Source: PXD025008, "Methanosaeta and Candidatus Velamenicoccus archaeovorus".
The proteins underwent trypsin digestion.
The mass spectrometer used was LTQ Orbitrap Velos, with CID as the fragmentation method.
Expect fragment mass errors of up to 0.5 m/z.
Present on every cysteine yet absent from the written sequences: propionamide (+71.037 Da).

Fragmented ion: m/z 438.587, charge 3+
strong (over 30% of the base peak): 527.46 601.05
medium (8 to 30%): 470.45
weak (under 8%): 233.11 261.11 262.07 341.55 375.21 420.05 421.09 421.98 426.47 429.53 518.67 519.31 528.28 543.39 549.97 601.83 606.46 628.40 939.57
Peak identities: 233.11 a2, 261.11 b2, 421.98 y7^2, 470.45 y8^2 or b8^2, 527.46 y9^2, 601.05 y10^2
Candidate sequences: {"IFNPPKELVEK": "high, 99%"}
PTMs: none
Elemental formula: C62H100N14O17
Monoisotopic mass: 1312.7391 Da
Bond coverage: 3 of 10
Measured neutral mass: 1312.739 Da
Stretches of unproven order: N3-P4, P5-K11